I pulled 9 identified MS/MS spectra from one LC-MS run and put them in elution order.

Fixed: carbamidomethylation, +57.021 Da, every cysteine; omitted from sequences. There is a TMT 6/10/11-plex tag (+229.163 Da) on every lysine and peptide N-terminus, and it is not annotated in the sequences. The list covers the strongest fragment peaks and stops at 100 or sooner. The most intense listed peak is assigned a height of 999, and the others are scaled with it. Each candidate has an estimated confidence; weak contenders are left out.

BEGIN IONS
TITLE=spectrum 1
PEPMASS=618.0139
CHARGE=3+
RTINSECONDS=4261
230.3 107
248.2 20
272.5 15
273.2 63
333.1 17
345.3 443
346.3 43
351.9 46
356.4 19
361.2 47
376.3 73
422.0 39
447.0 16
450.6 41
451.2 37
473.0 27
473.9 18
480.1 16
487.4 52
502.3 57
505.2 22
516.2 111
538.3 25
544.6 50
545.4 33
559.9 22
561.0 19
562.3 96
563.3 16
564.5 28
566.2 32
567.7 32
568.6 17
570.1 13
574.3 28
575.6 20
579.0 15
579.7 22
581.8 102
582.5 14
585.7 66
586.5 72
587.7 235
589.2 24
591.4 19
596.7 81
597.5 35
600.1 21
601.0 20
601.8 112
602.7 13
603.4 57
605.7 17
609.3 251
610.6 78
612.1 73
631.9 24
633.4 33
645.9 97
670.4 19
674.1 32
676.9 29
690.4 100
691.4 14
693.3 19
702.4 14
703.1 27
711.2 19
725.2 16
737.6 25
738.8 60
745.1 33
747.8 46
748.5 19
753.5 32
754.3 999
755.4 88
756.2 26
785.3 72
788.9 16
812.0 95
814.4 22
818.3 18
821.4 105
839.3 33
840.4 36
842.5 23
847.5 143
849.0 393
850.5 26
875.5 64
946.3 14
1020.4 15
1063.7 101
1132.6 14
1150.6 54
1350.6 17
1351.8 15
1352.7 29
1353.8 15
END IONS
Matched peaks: y1 +K 376.3 | y3 +GE 562.3 | y4 +A 633.4 | y5 +G 690.4 | y6 +M 821.4 | y9 +PTM 1150.6 | y10^2 +K 754.3 | b1 +N(deam) 345.3 | b5^2 516.2 | b6^2 +M 581.8 | b8^2 +GA 645.9 | b10^2 +GE 738.8 | b7-NH3^2 or b7-H2O^2 601.8 | y3 isotope 563.3 | y5 isotope 691.4
Candidate: N(deam)KPTMMGAGEK - secure

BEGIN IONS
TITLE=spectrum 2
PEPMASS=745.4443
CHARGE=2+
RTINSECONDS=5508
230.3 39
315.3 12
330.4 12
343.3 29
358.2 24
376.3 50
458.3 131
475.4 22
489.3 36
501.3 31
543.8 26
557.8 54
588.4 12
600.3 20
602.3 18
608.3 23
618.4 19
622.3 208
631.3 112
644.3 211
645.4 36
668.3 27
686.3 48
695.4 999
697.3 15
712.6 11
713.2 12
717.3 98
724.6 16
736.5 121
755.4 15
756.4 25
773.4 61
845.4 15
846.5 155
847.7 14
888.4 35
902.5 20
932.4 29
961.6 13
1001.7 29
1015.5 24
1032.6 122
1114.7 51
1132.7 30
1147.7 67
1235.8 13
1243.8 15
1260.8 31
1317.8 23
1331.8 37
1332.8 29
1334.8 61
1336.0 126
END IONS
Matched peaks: y1 +K 376.3 | y2 +V 475.4 | y3 +L 588.4 | y5 +QG 773.4 | y6 +D 888.4 | y7 +I 1001.7 | y7^2 501.3 | y8 +M 1132.7 | b2 +QM 489.3 | b4 +ID 717.3 | b5 +Q 845.4 | b6 +G 902.5 | b7 +L 1015.5 | y2-NH3 458.3 | y5-NH3 756.4 | parent-H2O^2 736.5
Candidate: QMIDQGLVK - secure

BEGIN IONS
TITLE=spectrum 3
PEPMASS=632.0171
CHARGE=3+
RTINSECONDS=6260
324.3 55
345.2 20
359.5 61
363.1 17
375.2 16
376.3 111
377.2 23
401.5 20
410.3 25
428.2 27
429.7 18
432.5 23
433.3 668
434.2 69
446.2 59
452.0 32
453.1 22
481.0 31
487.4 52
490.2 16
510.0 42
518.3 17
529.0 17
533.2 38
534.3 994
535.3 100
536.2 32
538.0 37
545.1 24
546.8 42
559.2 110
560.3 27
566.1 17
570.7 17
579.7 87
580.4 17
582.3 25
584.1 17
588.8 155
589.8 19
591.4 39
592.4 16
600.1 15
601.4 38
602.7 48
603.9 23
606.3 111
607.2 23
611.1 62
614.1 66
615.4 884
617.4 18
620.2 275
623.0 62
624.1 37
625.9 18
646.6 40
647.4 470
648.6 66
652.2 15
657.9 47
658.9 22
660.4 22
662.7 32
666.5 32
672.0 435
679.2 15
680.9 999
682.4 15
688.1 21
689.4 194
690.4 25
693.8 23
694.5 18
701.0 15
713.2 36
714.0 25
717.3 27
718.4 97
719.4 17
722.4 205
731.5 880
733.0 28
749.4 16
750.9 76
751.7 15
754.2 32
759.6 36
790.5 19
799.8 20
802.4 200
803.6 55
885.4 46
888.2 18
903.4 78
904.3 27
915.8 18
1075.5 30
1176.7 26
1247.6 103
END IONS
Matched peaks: y1 +K 376.3 | y2 +G 433.3 | y3 +T 534.3 | y4 +I 647.4 | y5 +A 718.4 | y9^2 546.8 | b4 689.4 | b5 +L 802.4 | b6 +T 903.4 | b8 +N(deam)G 1075.5 | b9 +T 1176.7 | b9^2 588.8 | b10 +A 1247.6 | b11^2 +I 680.9 | b12^2 +T 731.5 | b3-NH3 559.2 | b9-H2O^2 579.7 | b10-H2O^2 615.4 | b11-H2O^2 672.0 | b12-H2O^2 722.4 | y1 isotope 377.2 | y2 isotope 434.2 | y3 isotope 535.3 | b3-NH3 isotope 560.3 | y4 isotope 648.6 | b4 isotope 690.4 | y5 isotope 719.4 | b5 isotope 803.6 | b6 isotope 904.3
Candidate: ECGILTN(deam)GTAITGK - secure

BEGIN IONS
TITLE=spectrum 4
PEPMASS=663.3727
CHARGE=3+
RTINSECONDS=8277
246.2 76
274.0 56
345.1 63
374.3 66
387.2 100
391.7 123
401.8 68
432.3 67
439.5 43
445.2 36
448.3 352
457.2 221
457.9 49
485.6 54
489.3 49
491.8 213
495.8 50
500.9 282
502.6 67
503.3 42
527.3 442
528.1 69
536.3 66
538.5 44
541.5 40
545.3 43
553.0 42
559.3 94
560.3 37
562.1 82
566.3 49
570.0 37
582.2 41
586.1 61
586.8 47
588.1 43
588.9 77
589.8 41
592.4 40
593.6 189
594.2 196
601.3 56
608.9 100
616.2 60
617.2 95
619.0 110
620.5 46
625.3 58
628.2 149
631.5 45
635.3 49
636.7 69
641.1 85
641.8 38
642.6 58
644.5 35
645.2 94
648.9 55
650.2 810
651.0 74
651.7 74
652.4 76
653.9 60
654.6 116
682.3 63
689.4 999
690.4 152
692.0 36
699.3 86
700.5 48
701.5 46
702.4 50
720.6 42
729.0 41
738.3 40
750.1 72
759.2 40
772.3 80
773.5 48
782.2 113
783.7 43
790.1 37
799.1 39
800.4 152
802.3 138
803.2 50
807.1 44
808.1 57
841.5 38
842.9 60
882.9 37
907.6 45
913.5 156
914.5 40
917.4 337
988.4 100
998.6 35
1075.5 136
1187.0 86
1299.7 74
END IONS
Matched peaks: y2 +AR 246.2 | y4 +AQ 445.2 | y6 +PF 689.4 | y7 +L 802.3 | y8 +D 917.4 | y9 +A 988.4 | y10 +S 1075.5 | y12^2 +TI 645.2 | b5 699.3 | b6 +T 800.4 | b7 +I 913.5 | b7^2 457.2 | b8^2 +S 500.9 | b9^2 +A 536.3 | b11 +DL 1299.7 | b11^2 650.2 | b8-H2O^2 491.8 | b9-H2O^2 527.3 | y6 isotope 690.4 | b5 isotope 700.5 | y7 isotope 803.2 | b7 isotope 914.5
Candidate: GAQ(deam)VLTISADLPFAQAR - probable

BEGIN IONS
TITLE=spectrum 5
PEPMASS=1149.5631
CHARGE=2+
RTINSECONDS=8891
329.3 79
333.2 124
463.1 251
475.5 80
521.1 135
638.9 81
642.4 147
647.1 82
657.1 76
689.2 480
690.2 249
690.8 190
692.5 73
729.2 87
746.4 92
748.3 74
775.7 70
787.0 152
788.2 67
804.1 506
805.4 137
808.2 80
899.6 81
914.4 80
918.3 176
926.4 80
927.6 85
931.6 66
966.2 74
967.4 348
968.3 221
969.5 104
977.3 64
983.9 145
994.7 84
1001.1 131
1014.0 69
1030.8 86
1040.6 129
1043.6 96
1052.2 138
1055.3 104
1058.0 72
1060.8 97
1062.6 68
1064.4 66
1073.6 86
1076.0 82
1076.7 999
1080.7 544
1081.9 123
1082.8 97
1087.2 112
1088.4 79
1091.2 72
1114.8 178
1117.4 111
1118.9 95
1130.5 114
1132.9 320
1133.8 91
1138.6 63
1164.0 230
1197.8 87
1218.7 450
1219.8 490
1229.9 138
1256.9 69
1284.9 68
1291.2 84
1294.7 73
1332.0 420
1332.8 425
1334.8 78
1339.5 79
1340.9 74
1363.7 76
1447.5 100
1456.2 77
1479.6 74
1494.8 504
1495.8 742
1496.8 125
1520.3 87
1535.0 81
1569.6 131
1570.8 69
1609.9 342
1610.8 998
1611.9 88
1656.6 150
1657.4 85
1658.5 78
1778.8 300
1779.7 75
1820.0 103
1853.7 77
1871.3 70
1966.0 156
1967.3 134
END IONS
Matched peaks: y3 +NAE 333.2 | y5 +GM 521.1 | y7 +PA 689.2 | y8 +D 804.1 | y9 +Y 967.4 | y10 +I 1080.7 | y15 1569.6 | y16 +S 1656.6 | b1 +V 329.3 | b4 +VTI 642.4 | b9 1055.3 | b10 +Y 1218.7 | b11 +I 1332.0 | b12 +Y 1494.8 | b13 +D 1609.9 | b17 1966.0 | y10-H2O 1062.6 | y18-NH3 1853.7 | y7 isotope 690.2 | y9 isotope 968.3 | b11 isotope 1332.8 | y15 isotope 1570.8 | y16 isotope 1657.4
Candidate: VVTISGPDGYIYDPAGMNAE - secure

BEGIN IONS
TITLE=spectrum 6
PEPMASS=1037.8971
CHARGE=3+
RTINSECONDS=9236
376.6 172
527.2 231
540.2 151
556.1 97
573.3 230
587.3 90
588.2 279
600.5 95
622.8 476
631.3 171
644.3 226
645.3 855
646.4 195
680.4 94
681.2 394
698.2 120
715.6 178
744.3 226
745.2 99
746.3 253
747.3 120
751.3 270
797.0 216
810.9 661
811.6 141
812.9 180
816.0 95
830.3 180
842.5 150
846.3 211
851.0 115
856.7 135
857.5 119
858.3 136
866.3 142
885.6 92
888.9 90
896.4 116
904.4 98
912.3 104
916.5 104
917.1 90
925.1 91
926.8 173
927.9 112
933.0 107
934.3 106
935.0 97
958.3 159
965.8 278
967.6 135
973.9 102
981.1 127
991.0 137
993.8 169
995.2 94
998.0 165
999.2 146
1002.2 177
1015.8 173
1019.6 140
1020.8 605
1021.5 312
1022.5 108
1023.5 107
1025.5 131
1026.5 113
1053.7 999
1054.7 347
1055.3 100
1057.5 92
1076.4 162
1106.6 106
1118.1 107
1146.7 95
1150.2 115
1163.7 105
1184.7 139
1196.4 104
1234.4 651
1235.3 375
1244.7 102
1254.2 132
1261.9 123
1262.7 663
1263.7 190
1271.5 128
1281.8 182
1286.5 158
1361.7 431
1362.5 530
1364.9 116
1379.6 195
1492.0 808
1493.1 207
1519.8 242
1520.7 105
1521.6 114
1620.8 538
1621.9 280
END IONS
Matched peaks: y3 +PN(deam)K 588.2 | y4 +G 645.3 | y5 +V 744.3 | y8 +PVI 1053.7 | y10 +DI 1281.8 | y11^2 +L 698.2 | y12 +P 1492.0 | y13^2 +T 797.0 | b3 +VDE 573.3 | b6 +SAD 846.3 | b11 1361.7 | b13 +SA 1519.8 | b14 +T 1620.8 | b14^2 810.9 | b21^2 1184.7 | b22^2 +V 1234.4 | b10-H2O 1244.7 | b23^2 or b10 1262.7 | y4 isotope 646.4 | y5 isotope 745.2 | y8 isotope 1054.7 | y12 isotope 1493.1 | b13 isotope 1520.7 | b14 isotope 1621.9
Candidate: VDESADSETVVSATPLDIPVIVGPN(deam)K - probable

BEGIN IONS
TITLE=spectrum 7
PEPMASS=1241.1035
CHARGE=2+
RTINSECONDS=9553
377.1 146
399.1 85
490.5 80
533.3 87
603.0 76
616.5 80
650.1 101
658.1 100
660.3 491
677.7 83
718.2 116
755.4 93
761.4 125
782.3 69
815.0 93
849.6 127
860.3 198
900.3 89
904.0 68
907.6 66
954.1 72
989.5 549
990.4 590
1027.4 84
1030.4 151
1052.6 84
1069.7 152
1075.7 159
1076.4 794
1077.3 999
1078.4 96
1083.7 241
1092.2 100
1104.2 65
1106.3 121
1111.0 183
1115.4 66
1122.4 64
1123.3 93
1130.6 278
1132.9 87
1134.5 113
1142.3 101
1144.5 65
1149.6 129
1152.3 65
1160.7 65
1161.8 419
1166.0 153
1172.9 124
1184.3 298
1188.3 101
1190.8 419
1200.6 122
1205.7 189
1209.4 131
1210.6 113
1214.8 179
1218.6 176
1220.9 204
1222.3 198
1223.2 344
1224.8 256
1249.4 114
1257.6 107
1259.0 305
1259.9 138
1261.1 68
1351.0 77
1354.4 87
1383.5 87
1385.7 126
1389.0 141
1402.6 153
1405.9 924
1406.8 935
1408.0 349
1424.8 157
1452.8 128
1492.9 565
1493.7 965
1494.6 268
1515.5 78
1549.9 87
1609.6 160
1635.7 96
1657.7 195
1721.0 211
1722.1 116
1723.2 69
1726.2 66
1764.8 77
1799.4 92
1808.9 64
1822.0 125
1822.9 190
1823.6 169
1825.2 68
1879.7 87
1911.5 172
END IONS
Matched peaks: y6 660.3 | y7 +T 761.4 | y9 +PM 989.5 | y10 +S 1076.4 | y11 +F 1223.2 | y14 +TGA 1452.8 | y18 1764.8 | b2 +FI 490.5 | b9 1130.6 | b11 +GA 1259.0 | b12 +F 1405.9 | b13 +S 1492.9 | b15 +PM 1721.0 | b16 +T 1822.0 | y3 or b1 377.1 | b11 isotope 1259.9 | b12 isotope 1406.8 | b15 isotope 1722.1
Candidate: FIINPGSATGAFSPMTPDACPT - secure

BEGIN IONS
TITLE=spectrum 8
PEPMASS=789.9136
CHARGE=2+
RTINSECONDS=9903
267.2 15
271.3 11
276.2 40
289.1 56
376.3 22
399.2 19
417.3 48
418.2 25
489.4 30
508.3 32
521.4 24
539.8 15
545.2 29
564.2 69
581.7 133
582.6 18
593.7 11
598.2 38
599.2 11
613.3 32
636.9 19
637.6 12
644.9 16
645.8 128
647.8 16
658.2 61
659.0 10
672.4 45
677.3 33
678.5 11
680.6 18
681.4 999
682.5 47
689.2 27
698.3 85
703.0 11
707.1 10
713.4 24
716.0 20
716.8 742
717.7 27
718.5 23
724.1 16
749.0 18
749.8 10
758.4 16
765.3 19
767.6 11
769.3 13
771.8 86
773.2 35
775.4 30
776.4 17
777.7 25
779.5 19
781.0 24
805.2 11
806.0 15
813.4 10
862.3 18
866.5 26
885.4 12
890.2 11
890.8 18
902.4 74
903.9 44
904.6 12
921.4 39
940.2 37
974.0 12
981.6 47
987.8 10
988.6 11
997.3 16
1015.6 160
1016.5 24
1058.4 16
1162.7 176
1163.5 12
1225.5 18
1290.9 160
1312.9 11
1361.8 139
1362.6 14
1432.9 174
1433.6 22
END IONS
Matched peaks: y3 +AAQ 289.1 | y4 +Q 417.3 | y5 +F 564.2 | y6 +L 677.3 | y8 +DE 921.4 | b3 +VDT 545.2 | b4 +I 658.2 | b6 +DE 902.4 | b7 +L 1015.6 | b8 +F 1162.7 | b9 +Q 1290.9 | b10 +A 1361.8 | b11 +A 1432.9 | parent-H2O^2 781.0 | y6 isotope 678.5 | b8 isotope 1163.5 | b10 isotope 1362.6
Candidate: VDTIDELFQAAQ - secure

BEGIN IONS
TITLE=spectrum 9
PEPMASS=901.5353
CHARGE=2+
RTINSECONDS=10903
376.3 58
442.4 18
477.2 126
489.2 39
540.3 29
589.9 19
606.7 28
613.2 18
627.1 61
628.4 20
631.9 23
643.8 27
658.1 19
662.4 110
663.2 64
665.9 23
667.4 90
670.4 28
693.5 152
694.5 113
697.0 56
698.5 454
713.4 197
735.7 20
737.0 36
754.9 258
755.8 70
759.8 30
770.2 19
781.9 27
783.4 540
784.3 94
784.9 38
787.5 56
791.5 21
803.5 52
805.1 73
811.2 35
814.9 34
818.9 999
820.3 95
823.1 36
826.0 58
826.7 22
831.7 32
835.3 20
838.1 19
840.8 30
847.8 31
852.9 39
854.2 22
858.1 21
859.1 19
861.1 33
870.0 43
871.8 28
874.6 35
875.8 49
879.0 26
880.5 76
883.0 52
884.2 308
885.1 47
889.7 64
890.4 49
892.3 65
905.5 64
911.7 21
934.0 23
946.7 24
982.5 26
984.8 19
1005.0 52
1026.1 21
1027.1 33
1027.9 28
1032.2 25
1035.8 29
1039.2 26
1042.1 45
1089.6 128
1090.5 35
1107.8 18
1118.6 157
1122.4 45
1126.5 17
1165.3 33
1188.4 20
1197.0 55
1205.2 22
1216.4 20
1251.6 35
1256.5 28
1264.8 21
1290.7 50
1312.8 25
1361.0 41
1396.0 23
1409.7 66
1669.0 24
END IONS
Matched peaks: y9 820.3 | y12 +PTA 1089.6 | b2 +LV 442.4 | b5 +TAV 713.4 | b7 +PT 911.7 | b8 +A 982.5 | y12 isotope 1090.5
Candidate: LVTAVPTATLGAALGAF - probable

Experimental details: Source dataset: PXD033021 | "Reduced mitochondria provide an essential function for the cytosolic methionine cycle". Sample species: Paratrimastix pyriformis. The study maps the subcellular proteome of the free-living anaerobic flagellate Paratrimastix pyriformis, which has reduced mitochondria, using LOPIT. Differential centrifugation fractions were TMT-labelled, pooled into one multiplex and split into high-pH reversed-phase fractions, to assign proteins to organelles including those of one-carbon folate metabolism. Differential centrifugation fractions (9 pellets plus cytosol); SP3 trypsin digestion; TMT10plex labelling; pooled and high-pH reversed-phase fractionated into 8 fractions; nanoLC on 50 cm EASY-Spray column, Orbitrap Fusion SPS-MS3. Proteolysis was carried out with trypsin. The measurements used Orbitrap Fusion as the mass spectrometer and CID for fragmentation. Fragment m/z values are accurate only to about 0.5.